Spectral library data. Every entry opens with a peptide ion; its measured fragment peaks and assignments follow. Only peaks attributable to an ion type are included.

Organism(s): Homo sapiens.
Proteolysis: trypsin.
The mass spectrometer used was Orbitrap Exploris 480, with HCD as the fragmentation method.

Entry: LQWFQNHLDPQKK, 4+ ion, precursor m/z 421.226
120.081 999 Imm-F
129.102 896 y1-H2O
130.086 270 y1-NH3
147.113 369 y1
159.092 773 Imm-W
225.123 224 b2-NH3
226.119 312 internal PQ
242.150 462 b2
250.663 696 y4 2+
252.109 151 internal NH
275.207 338 y2
276.134 99 internal FQ
354.212 163 internal PQK
366.176 151 internal HLD
385.257 95 y3-H2O
386.239 73 y3-NH3
403.266 97 y3
433.249 105 y7 2+
480.219 178 internal NHLD
490.269 115 y8 2+
500.318 997 y4
527.234 101 internal FQNH
545.296 84 y9-H2O 2+
545.786 262 y9-NH3 2+
554.299 107 y9 2+
590.268 107 internal QWFQ
615.345 147 y5
627.832 314 y10 2+
728.429 168 y6
865.486 74 y7
Estimated probability: 99%

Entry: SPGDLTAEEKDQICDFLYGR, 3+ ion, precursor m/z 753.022
120.081 657 Imm-F
136.076 459 Imm-Y
157.097 619 a2
175.119 281 y1
185.092 371 b2
232.141 148 y2
242.114 151 b3
270.109 376 internal PGD
357.139 355 b4
395.205 201 y3
655.355 509 y5
679.330 180 y11 2+
770.384 211 y6
873.392 999 y7
894.415 277 y15 2+
986.474 445 y8
1036.988 243 y18 2+
1097.514 138 y9-NH3
1114.532 256 y9
1229.561 418 y10
1357.663 157 y11
Estimated probability: 99%

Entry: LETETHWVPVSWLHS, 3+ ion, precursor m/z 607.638
159.092 849 Imm-W
215.139 999 a2
225.099 318 y2-H2O
243.109 847 y2
243.136 414 b2
338.183 132 y3-H2O
413.217 151 y7 2+
469.204 158 internal TETH
583.324 141 internal PVSWL
611.302 132 y5-H2O
629.303 333 y5
711.336 197 b6
720.384 246 internal PVSWLH
728.369 141 y6
825.425 648 y7
849.412 333 b14-H2O 2+
897.418 137 b7
Estimated probability: 99%

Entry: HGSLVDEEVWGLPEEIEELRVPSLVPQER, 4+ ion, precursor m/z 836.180
159.092 404 Imm-W
175.119 116 y1
195.088 26 b2
199.109 50 internal PE-CO
227.103 66 internal PE
244.107 38 internal WG
356.149 43 internal PEE
395.203 30 b4
434.197 63 b8 2+
494.269 49 b5
529.273 66 y4
605.284 50 b11 2+
609.297 77 b6
647.388 82 y11 2+
674.030 115 y17 3+
674.360 195 y17 3+ M+1
711.906 33 y12 2+
738.344 91 b7
776.427 106 y13 2+
832.973 60 y14 2+
867.383 264 b8
897.491 129 y15 2+
925.504 49 y8
926.512 56 y8 M+1
938.458 56 a9
962.018 86 y16 2+
966.452 314 b9
1010.541 999 y17 2+
1067.091 62 y18 2+
1095.602 298 y19 2+
1188.627 156 y20 2+
1209.556 177 b11
1322.649 81 b12
Estimated probability: 99%